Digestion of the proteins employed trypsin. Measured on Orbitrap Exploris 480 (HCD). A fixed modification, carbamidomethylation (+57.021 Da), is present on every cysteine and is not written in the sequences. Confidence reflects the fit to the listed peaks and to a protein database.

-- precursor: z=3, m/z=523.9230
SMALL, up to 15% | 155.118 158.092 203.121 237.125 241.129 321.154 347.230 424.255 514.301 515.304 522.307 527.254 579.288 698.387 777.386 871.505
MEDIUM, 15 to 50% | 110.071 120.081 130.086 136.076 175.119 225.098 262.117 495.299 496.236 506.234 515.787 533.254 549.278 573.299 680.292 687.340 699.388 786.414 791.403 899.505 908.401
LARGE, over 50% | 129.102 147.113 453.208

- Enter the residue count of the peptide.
  13 residues.

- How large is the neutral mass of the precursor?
  (m/z − 1.00728) × 3 = 1568.747 Da.

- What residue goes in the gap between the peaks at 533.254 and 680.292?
  They sit 147.038 apart, and that matches methionine (M) with oxidation (residue mass 147.035).

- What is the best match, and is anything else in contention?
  {"TPHNVIDIM(+15.99)EEQK": 0.99}

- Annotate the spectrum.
  110.071 → imm. H
129.102 → y1-H2O
130.086 → y1-NH3
147.113 → y1
533.254 → y4
549.278 → b5
680.292 → y5
777.386 → b7
908.401 → y7

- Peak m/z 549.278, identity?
  m/z 549.278: b5, the first 5 residues (TPHNV), charge 1+.

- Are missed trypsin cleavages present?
  No site was missed.

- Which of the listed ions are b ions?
  b5 and b7.